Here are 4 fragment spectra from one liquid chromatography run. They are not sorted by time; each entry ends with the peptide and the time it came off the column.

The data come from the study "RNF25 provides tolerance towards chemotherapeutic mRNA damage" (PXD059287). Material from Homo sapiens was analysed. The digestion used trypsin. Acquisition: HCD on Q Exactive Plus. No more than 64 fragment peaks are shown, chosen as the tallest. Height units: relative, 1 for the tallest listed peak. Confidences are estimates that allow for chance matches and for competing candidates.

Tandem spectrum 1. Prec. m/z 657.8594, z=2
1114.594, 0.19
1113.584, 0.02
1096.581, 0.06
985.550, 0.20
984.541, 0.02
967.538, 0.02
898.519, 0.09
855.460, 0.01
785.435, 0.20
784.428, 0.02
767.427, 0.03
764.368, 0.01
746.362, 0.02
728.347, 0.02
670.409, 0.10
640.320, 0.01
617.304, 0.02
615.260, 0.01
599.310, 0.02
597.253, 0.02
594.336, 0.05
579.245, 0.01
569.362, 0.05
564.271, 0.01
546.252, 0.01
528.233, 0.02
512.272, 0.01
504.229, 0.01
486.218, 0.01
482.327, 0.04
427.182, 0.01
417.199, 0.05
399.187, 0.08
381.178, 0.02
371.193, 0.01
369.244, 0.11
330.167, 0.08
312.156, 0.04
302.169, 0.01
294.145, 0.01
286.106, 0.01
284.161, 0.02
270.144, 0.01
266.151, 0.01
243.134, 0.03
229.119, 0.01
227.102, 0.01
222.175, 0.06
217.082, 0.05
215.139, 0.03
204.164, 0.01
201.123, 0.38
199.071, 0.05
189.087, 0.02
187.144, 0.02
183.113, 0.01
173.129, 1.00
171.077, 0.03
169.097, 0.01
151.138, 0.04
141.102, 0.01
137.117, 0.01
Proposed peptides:
1. SLESLDTSLFAK(+4.03) | 99%
Identified fragments:
1114.594, 0.19 [y10]
1113.584, 0.02 [n/a]
1096.581, 0.06 [y10-H2O]
985.550, 0.20 [y9]
984.541, 0.02 [n/a]
967.538, 0.02 [y9-H2O]
898.519, 0.09 [y8]
855.460, 0.01 [n/a]
785.435, 0.20 [y7]
784.428, 0.02 [n/a]
767.427, 0.03 [y7-H2O]
764.368, 0.01 [n/a]
746.362, 0.02 [b7]
728.347, 0.02 [b7-H2O]
670.409, 0.10 [y6]
640.320, 0.01 [n/a]
617.304, 0.02 [n/a]
615.260, 0.01 [n/a]
599.310, 0.02 [n/a]
597.253, 0.02 [n/a]
594.336, 0.05 [n/a]
579.245, 0.01 [n/a]
569.362, 0.05 [y5]
564.271, 0.01 [n/a]
546.252, 0.01 [n/a]
528.233, 0.02 [n/a]
512.272, 0.01 [b5-H2O]
504.229, 0.01 [n/a]
486.218, 0.01 [n/a]
482.327, 0.04 [y4]
427.182, 0.01 [n/a]
417.199, 0.05 [b4]
399.187, 0.08 [b4-H2O]
381.178, 0.02 [n/a]
371.193, 0.01 [n/a]
369.244, 0.11 [y3]
330.167, 0.08 [b3]
312.156, 0.04 [b3-H2O]
302.169, 0.01 [a3]
294.145, 0.01 [n/a]
286.106, 0.01 [n/a]
284.161, 0.02 [n/a]
270.144, 0.01 [n/a]
266.151, 0.01 [n/a]
243.134, 0.03 [internal-LE]
229.119, 0.01 [internal-LD]
227.102, 0.01 [n/a]
222.175, 0.06 [y2]
217.082, 0.05 [internal-ES]
215.139, 0.03 [internal-LE-CO]
204.164, 0.01 [y2-H2O]
201.123, 0.38 [b2]
199.071, 0.05 [internal-ES-H2O]
189.087, 0.02 [internal-TS]
187.144, 0.02 [n/a]
183.113, 0.01 [b2-H2O]
173.129, 1.00 [a2]
171.077, 0.03 [internal-TS-H2O]
169.097, 0.01 [n/a]
151.138, 0.04 [y1]
141.102, 0.01 [n/a]
137.117, 0.01 [n/a]
RT: 62.8 min

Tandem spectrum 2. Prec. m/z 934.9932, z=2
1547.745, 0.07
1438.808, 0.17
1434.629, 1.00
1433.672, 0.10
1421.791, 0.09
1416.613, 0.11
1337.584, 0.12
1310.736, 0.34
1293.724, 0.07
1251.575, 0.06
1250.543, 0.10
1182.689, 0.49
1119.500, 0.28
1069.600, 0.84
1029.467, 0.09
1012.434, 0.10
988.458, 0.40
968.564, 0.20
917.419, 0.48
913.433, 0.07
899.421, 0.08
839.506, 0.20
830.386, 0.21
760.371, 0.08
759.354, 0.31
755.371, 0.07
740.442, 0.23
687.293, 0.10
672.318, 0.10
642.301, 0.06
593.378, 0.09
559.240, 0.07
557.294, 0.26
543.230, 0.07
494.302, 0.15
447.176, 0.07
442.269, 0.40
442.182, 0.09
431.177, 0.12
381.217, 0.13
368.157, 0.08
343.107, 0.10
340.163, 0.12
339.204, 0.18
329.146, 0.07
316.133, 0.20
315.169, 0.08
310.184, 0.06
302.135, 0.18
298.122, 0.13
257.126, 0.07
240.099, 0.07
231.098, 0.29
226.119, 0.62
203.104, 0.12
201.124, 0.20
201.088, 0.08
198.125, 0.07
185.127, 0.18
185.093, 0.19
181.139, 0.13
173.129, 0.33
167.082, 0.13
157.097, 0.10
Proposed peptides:
1. TEAEQQITEVFVLAER(+6.02) | 99%
Identified fragments:
1547.745, 0.07 [n/a]
1438.808, 0.17 [y12]
1434.629, 1.00 [n/a]
1433.672, 0.10 [n/a]
1421.791, 0.09 [y12-NH3]
1416.613, 0.11 [n/a]
1337.584, 0.12 [n/a]
1310.736, 0.34 [y11]
1293.724, 0.07 [y11-NH3]
1251.575, 0.06 [n/a]
1250.543, 0.10 [n/a]
1182.689, 0.49 [y10]
1119.500, 0.28 [n/a]
1069.600, 0.84 [y9]
1029.467, 0.09 [n/a]
1012.434, 0.10 [n/a]
988.458, 0.40 [n/a]
968.564, 0.20 [y8]
917.419, 0.48 [n/a]
913.433, 0.07 [n/a]
899.421, 0.08 [n/a]
839.506, 0.20 [y7]
830.386, 0.21 [n/a]
760.371, 0.08 [n/a]
759.354, 0.31 [n/a]
755.371, 0.07 [n/a]
740.442, 0.23 [y6]
687.293, 0.10 [b6]
672.318, 0.10 [n/a]
642.301, 0.06 [n/a]
593.378, 0.09 [y5]
559.240, 0.07 [b5]
557.294, 0.26 [n/a]
543.230, 0.07 [n/a]
494.302, 0.15 [y4]
447.176, 0.07 [n/a]
442.269, 0.40 [n/a]
442.182, 0.09 [n/a]
431.177, 0.12 [b4]
381.217, 0.13 [y3]
368.157, 0.08 [n/a]
343.107, 0.10 [n/a]
340.163, 0.12 [n/a]
339.204, 0.18 [n/a]
329.146, 0.07 [internal-AEQ]
316.133, 0.20 [n/a]
315.169, 0.08 [n/a]
310.184, 0.06 [y2]
302.135, 0.18 [b3]
298.122, 0.13 [n/a]
257.126, 0.07 [n/a]
240.099, 0.07 [n/a]
231.098, 0.29 [b2]
226.119, 0.62 [n/a]
203.104, 0.12 [a2]
201.124, 0.20 [n/a]
201.088, 0.08 [n/a]
198.125, 0.07 [n/a]
185.127, 0.18 [n/a]
185.093, 0.19 [n/a]
181.139, 0.13 [y1]
173.129, 0.33 [n/a]
167.082, 0.13 [n/a]
157.097, 0.10 [n/a]
RT: 74.0 min

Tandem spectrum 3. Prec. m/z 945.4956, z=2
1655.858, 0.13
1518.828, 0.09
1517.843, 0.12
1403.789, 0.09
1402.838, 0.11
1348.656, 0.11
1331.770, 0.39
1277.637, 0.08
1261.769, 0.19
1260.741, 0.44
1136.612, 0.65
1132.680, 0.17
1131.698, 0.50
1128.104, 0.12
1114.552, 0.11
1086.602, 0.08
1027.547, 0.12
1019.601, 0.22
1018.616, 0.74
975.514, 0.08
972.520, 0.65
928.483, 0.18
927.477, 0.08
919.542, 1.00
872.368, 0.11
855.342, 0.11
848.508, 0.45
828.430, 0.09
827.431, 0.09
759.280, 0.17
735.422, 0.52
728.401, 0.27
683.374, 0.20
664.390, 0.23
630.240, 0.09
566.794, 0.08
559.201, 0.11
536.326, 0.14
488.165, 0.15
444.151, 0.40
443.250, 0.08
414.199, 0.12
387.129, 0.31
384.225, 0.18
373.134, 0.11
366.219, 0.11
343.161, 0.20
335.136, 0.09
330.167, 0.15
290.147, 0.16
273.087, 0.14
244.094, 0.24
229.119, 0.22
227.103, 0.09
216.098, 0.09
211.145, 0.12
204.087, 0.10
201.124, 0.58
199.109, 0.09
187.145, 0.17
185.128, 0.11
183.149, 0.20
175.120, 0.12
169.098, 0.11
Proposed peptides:
1. NEEDAAELVALAQAVNAR(+6.02) | 90%
Identified fragments:
1655.858, 0.13 [n/a]
1518.828, 0.09 [n/a]
1517.843, 0.12 [y15]
1403.789, 0.09 [n/a]
1402.838, 0.11 [y14]
1348.656, 0.11 [n/a]
1331.770, 0.39 [y13]
1277.637, 0.08 [n/a]
1261.769, 0.19 [n/a]
1260.741, 0.44 [y12]
1136.612, 0.65 [n/a]
1132.680, 0.17 [n/a]
1131.698, 0.50 [y11]
1128.104, 0.12 [n/a]
1114.552, 0.11 [n/a]
1086.602, 0.08 [n/a]
1027.547, 0.12 [n/a]
1019.601, 0.22 [n/a]
1018.616, 0.74 [y10]
975.514, 0.08 [n/a]
972.520, 0.65 [n/a]
928.483, 0.18 [n/a]
927.477, 0.08 [n/a]
919.542, 1.00 [y9]
872.368, 0.11 [b8]
855.342, 0.11 [b8-NH3]
848.508, 0.45 [y8]
828.430, 0.09 [n/a]
827.431, 0.09 [n/a]
759.280, 0.17 [b7]
735.422, 0.52 [y7]
728.401, 0.27 [n/a]
683.374, 0.20 [n/a]
664.390, 0.23 [y6]
630.240, 0.09 [b6]
566.794, 0.08 [n/a]
559.201, 0.11 [b5]
536.326, 0.14 [y5]
488.165, 0.15 [b4]
444.151, 0.40 [n/a]
443.250, 0.08 [n/a]
414.199, 0.12 [n/a]
387.129, 0.31 [n/a]
384.225, 0.18 [internal-ALAQ]
373.134, 0.11 [b3]
366.219, 0.11 [y3]
343.161, 0.20 [n/a]
335.136, 0.09 [n/a]
330.167, 0.15 [n/a]
290.147, 0.16 [n/a]
273.087, 0.14 [n/a]
244.094, 0.24 [b2]
229.119, 0.22 [n/a]
227.103, 0.09 [n/a]
216.098, 0.09 [a2]
211.145, 0.12 [n/a]
204.087, 0.10 [n/a]
201.124, 0.58 [n/a]
199.109, 0.09 [n/a]
187.145, 0.17 [n/a]
185.128, 0.11 [internal-AL]
183.149, 0.20 [n/a]
175.120, 0.12 [n/a]
169.098, 0.11 [n/a]
RT: 74.6 min

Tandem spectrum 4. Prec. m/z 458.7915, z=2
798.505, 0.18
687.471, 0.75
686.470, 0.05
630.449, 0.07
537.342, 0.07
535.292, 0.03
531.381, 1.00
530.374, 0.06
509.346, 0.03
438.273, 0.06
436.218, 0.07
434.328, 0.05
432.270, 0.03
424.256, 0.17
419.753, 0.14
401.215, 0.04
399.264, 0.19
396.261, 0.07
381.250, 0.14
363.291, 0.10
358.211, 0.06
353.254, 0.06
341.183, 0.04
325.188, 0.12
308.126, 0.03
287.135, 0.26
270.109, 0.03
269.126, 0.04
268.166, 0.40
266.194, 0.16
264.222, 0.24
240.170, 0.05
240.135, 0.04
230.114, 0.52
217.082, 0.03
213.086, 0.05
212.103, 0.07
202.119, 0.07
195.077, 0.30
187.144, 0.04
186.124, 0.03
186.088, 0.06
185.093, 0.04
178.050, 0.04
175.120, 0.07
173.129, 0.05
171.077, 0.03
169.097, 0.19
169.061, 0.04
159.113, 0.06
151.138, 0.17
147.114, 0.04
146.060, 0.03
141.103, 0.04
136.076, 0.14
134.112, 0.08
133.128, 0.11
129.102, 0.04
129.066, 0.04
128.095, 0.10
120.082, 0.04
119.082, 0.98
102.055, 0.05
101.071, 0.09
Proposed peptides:
1. TQGVPAVLK(+4.03) | 99%
Identified fragments:
798.505, 0.18 [y8-NH3]
687.471, 0.75 [y7]
686.470, 0.05 [n/a]
630.449, 0.07 [y6]
537.342, 0.07 [n/a]
535.292, 0.03 [n/a]
531.381, 1.00 [y5]
530.374, 0.06 [n/a]
509.346, 0.03 [n/a]
438.273, 0.06 [n/a]
436.218, 0.07 [n/a]
434.328, 0.05 [y4]
432.270, 0.03 [n/a]
424.256, 0.17 [n/a]
419.753, 0.14 [n/a]
401.215, 0.04 [n/a]
399.264, 0.19 [n/a]
396.261, 0.07 [n/a]
381.250, 0.14 [internal-PAVL]
363.291, 0.10 [y3]
358.211, 0.06 [n/a]
353.254, 0.06 [n/a]
341.183, 0.04 [n/a]
325.188, 0.12 [internal-GVPA]
308.126, 0.03 [n/a]
287.135, 0.26 [b3]
270.109, 0.03 [b3-NH3]
269.126, 0.04 [b3-H2O]
268.166, 0.40 [internal-VPA]
266.194, 0.16 [y5²⁺]
264.222, 0.24 [y2]
240.170, 0.05 [n/a]
240.135, 0.04 [n/a]
230.114, 0.52 [b2]
217.082, 0.03 [n/a]
213.086, 0.05 [b2-NH3]
212.103, 0.07 [b2-H2O]
202.119, 0.07 [a2]
195.077, 0.30 [n/a]
187.144, 0.04 [n/a]
186.124, 0.03 [n/a]
186.088, 0.06 [internal-QG]
185.093, 0.04 [n/a]
178.050, 0.04 [n/a]
175.120, 0.07 [n/a]
173.129, 0.05 [n/a]
171.077, 0.03 [n/a]
169.097, 0.19 [internal-PA]
169.061, 0.04 [n/a]
159.113, 0.06 [n/a]
151.138, 0.17 [y1]
147.114, 0.04 [n/a]
146.060, 0.03 [n/a]
141.103, 0.04 [internal-PA-CO]
136.076, 0.14 [n/a]
134.112, 0.08 [y1-NH3]
133.128, 0.11 [y1-H2O]
129.102, 0.04 [n/a]
129.066, 0.04 [n/a]
128.095, 0.10 [n/a]
120.082, 0.04 [n/a]
119.082, 0.98 [n/a]
102.055, 0.05 [n/a]
101.071, 0.09 [immonium Q]
RT: 39.0 min